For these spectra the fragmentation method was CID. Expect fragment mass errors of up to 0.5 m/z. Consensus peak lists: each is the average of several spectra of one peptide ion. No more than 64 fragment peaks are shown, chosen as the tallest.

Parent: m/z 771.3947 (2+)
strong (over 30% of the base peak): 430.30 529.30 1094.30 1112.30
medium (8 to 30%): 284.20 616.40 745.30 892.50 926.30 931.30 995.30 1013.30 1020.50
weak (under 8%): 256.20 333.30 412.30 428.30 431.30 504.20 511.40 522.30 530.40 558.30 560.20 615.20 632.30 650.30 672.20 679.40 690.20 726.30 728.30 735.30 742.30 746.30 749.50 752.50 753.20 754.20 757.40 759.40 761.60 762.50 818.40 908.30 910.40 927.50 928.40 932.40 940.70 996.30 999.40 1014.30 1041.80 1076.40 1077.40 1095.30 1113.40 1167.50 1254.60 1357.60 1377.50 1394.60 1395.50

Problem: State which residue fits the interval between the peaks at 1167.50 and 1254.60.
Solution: Taking the difference yields 87.10, in agreement with serine (S), residue mass 87.03.

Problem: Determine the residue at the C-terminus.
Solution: Lysine, written K.

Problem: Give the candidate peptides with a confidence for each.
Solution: ALCSFQIYSVPWK, near certain

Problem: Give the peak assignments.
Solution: y(2) at 333.30, y(3)-H2O at 412.30, y(3) at 430.30, y(3) M+1 at 431.30, b(5)-H2O at 504.20, b(5) at 522.30, y(4) at 529.30, y(4) M+1 at 530.40, y(5) at 616.40, b(6) at 650.30, b(7)-H2O at 745.30, y(7) at 892.50, b(8)-H2O at 908.30, b(8) at 926.30, b(9)-H2O at 995.30, b(9) at 1013.30, b(9) M+1 at 1014.30, y(8) at 1020.50, b(10) at 1112.30, b(10) M+1 at 1113.40, y(9) at 1167.50, y(10) at 1254.60, y(11) at 1357.60, b(12)-H2O at 1377.50, b(12) at 1395.50

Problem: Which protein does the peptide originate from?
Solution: Cystatin-C (Cst3, P14841), residues 115 to 127.

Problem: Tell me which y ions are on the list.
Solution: y2, y3, y4, y5, y7, y8, y9, y10 and y11.

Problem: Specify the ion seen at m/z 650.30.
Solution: That peak, m/z 650.30, is b(6): the first 6 residues (ALCSFQ), charge 1+.